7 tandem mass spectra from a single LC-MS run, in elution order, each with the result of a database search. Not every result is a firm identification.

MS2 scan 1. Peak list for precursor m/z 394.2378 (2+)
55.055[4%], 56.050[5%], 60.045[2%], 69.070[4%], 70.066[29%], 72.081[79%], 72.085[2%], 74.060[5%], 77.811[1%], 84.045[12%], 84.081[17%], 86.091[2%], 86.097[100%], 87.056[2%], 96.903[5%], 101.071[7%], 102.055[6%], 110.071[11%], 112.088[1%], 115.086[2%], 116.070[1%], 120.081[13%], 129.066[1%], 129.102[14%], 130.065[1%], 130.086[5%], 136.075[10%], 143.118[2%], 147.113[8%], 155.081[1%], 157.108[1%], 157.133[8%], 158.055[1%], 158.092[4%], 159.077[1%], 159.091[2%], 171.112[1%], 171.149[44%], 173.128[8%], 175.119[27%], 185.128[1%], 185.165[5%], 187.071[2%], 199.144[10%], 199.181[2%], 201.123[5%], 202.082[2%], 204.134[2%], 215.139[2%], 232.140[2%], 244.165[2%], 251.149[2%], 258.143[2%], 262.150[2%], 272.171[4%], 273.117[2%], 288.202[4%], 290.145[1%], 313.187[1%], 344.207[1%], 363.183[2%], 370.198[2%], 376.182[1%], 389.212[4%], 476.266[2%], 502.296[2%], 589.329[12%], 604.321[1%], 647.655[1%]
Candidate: VVSLVDR
Probability: 75%
Peak assignments: [(60.05, "imm. S"), (72.08, "imm. V"), (86.10, "imm. L/I"), (112.09, "imm. R-NH3"), (157.11, "y1-H2O"), (158.09, "y1-NH3"), (171.15, "a2"), (173.13, "internal SL-CO"), (175.12, "y1"), (199.14, "b2"), (201.12, "internal SL"), (273.12, "y2-NH3"), (290.15, "y2"), (389.21, "y3"), (502.30, "y4"), (589.33, "y5")]

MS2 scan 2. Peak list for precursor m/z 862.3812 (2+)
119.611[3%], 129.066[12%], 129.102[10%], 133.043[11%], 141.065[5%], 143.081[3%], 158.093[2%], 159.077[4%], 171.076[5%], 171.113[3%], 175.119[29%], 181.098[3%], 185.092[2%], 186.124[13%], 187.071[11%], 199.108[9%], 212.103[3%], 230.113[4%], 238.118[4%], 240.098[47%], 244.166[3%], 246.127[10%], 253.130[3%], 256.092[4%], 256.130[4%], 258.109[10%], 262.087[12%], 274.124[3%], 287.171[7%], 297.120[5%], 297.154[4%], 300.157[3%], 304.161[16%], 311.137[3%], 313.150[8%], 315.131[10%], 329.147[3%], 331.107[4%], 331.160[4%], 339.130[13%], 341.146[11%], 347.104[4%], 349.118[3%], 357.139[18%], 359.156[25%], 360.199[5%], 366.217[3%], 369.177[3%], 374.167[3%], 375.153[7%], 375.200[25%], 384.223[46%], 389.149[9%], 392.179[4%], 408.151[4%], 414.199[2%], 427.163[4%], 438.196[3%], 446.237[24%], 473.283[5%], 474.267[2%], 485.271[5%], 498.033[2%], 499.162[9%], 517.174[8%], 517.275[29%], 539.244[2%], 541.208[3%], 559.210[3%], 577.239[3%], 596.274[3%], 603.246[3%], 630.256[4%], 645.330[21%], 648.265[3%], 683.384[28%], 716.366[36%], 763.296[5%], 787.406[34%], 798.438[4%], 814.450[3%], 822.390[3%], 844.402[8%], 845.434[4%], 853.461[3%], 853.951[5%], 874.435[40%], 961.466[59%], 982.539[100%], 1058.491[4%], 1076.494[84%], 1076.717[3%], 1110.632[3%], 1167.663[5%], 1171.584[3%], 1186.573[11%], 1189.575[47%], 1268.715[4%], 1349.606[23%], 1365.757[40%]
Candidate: no reliable match

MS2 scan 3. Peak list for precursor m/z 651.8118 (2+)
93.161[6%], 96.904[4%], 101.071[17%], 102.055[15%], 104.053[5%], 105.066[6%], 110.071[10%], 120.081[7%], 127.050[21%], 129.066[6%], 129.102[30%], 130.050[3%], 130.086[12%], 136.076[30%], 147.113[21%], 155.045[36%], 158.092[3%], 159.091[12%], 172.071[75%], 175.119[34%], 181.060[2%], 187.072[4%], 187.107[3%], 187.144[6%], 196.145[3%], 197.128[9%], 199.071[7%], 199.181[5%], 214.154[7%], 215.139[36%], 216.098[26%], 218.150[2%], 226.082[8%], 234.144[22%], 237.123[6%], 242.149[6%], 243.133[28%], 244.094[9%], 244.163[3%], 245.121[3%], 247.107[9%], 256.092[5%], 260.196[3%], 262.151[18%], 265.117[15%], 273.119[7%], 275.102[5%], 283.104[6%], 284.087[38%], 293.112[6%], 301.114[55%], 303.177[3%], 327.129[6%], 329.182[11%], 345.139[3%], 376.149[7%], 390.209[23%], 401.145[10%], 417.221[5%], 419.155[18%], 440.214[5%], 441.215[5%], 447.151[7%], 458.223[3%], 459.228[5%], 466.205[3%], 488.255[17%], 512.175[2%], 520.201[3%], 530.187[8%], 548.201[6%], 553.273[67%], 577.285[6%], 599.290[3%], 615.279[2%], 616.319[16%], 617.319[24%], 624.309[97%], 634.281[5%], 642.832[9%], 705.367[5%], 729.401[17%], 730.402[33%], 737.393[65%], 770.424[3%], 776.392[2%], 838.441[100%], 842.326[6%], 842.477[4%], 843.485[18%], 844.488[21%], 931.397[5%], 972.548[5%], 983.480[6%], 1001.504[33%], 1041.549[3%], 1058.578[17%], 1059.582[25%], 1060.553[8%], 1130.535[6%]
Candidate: unknown

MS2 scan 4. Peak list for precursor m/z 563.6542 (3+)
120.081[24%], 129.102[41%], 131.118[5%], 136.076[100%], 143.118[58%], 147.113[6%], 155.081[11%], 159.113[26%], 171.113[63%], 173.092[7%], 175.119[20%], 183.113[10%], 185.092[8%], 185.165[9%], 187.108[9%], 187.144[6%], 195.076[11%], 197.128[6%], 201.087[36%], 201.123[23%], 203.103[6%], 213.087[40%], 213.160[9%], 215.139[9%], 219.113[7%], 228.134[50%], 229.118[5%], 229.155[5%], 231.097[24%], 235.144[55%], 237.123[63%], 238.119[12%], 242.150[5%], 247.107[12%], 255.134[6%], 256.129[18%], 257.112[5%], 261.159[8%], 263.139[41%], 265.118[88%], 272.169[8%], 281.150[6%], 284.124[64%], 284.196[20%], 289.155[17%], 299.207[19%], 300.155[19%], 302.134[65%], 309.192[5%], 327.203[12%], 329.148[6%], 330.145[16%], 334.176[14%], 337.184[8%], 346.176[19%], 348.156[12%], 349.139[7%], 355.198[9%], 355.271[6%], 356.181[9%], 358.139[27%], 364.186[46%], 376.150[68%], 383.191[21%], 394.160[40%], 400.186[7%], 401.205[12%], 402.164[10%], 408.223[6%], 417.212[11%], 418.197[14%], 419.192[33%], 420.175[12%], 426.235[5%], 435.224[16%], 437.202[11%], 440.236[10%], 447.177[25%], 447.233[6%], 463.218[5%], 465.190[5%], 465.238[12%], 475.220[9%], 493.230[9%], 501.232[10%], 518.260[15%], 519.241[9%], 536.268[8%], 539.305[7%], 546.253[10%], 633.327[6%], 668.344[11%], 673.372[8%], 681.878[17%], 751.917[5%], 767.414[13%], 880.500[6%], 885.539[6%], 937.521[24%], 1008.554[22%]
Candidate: AVGVPGTVAGLAEVHRR
Probability: 65%
Peak assignments: [(143.12, "a2"), (171.11, "b2"), (175.12, "y1"), (228.13, "b3"), (299.21, "a4"), (309.19, "b4-H2O"), (327.20, "b4"), (673.37, "y13-NH3²⁺"), (681.88, "y13²⁺"), (767.41, "y6"), (880.50, "y7"), (937.52, "y8"), (1008.55, "y9")]

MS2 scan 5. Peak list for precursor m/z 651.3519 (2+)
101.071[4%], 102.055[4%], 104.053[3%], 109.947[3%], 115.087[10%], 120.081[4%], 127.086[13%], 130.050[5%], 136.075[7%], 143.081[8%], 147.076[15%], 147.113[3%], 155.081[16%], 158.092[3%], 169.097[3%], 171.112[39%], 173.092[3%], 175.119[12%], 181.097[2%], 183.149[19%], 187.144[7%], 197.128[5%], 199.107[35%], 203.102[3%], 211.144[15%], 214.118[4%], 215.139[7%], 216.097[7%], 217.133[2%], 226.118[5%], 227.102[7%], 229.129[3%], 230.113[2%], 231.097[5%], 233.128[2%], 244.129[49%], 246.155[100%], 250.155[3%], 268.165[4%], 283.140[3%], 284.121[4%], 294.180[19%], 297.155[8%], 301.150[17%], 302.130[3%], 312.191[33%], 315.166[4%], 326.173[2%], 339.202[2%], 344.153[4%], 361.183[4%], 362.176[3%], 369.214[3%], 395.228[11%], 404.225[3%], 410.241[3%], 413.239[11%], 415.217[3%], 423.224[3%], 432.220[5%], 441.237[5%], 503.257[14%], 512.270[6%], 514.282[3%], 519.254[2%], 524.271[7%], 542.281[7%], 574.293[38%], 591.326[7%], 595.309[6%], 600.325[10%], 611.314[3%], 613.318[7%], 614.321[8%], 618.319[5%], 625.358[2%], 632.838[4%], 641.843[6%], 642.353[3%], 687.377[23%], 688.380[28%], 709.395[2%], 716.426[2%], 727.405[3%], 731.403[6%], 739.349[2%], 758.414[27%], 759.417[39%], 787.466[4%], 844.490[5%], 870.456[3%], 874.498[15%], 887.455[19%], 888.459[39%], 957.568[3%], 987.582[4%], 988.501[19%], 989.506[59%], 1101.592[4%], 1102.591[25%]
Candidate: NTELLLVDTAGR
Probability: 45%
Peak assignments: [(102.06, "imm. E"), (158.09, "y1-NH3"), (175.12, "y1"), (216.10, "b2"), (301.15, "y6-NH3²⁺"), (404.23, "y4"), (519.25, "y5"), (618.32, "y6"), (642.35, "precursor-H2O²⁺"), (731.40, "y7"), (844.49, "y8"), (957.57, "y9")]
Looks chimeric with: AAATISANAATIVK (2+), giving b2 143.08, y1 147.11, b3 214.12, b4 315.17, y7 716.43, y8 787.47, y9 874.50, y10 987.58

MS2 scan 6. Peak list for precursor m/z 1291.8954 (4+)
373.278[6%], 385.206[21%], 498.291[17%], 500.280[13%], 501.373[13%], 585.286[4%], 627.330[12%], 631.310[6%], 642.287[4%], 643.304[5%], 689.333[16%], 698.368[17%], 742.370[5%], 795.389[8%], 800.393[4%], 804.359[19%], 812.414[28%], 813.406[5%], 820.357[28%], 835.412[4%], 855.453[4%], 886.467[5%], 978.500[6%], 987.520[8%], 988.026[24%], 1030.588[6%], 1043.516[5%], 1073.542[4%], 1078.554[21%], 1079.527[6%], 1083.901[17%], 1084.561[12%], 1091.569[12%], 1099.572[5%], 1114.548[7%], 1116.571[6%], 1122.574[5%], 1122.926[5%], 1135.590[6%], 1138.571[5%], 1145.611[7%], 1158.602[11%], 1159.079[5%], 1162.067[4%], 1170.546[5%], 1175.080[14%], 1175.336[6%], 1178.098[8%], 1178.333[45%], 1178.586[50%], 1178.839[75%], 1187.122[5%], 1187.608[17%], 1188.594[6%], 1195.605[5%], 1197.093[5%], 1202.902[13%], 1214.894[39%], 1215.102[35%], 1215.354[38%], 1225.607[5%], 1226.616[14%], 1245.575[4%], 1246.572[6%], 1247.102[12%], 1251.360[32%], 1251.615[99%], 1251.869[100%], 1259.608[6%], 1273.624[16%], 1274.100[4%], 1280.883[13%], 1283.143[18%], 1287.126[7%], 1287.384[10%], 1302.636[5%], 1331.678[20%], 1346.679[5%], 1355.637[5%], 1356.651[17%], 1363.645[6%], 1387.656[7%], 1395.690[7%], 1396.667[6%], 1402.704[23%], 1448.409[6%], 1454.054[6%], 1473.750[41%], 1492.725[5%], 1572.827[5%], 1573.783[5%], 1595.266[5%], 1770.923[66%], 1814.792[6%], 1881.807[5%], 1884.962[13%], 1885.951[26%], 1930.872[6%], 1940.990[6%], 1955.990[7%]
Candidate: unassigned

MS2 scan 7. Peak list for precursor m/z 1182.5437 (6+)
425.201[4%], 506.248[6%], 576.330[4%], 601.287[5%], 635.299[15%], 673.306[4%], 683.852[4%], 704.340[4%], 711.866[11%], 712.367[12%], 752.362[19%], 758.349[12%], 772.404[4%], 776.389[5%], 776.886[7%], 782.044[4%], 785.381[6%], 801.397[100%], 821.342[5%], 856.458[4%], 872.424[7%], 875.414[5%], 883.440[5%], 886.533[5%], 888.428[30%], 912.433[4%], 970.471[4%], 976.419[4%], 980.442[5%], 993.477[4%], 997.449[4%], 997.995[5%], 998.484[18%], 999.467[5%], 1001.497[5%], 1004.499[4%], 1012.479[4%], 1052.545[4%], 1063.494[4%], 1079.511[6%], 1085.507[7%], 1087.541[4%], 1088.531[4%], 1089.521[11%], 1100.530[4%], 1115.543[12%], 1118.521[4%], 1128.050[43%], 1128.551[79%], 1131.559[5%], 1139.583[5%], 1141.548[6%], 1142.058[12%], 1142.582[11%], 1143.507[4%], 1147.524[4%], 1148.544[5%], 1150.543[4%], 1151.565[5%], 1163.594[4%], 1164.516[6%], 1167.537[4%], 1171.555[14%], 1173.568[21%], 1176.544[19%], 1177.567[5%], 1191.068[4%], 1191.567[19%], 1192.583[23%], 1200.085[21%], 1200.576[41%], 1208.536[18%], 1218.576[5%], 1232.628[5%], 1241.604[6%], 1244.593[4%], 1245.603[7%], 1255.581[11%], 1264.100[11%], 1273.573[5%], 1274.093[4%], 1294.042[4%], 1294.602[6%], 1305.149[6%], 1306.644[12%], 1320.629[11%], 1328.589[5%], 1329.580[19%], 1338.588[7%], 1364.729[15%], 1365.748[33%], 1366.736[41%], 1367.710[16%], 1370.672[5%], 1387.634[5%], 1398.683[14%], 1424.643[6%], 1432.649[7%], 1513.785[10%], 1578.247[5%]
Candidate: unassigned

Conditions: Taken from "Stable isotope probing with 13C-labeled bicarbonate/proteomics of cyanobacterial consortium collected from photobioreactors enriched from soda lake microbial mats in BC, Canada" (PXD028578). Conditions of this sample: organism: cyanobacterial consortium (Candidatus Phormidium alkaliphilum with heterotrophic bacteria); material: cell pellet; treatment: 13C-bicarbonate (2% 13C); setting: stirred photobioreactor, 16:8 h light:dark. Peptides were produced with trypsin as the protease. Acquisition details: instrument Q Exactive, fragmentation HCD.